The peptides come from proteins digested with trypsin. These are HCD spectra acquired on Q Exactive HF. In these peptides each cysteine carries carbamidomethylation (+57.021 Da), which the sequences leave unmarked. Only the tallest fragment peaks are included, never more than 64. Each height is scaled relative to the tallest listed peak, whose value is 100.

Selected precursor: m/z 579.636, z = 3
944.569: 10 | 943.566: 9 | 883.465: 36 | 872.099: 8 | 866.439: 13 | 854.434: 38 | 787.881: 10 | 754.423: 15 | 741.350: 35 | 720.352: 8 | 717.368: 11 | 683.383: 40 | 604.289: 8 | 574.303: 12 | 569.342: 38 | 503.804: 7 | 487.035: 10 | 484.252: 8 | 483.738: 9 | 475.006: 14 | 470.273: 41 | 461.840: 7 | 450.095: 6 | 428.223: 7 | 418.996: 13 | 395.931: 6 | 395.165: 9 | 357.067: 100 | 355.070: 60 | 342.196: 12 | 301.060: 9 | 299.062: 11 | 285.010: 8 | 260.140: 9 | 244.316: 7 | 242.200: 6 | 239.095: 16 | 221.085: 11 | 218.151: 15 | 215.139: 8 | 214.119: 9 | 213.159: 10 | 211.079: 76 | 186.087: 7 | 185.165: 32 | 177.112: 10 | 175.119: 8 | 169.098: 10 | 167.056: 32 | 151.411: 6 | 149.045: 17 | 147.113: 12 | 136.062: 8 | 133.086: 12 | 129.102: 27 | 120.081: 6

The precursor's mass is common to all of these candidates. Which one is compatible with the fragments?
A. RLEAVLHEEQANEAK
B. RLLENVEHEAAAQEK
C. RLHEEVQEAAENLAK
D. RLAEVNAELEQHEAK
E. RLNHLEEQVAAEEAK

D: RLAEVNAELEQHEAK. Looking at matched b and y ions, we get 4 for A, 1 for B, 2 for C, 11 for D and 3 for E.

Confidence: 99%
Interpreted peaks:
129.102 y1-H2O
147.113 y1
218.151 y2
242.200 a2
342.196 b6 2+
395.165 int. EQH
470.273 b4
484.252 y4
569.342 b5
683.383 b6
741.350 y6
754.423 b7
854.434 y7
866.439 b8-NH3
883.465 b8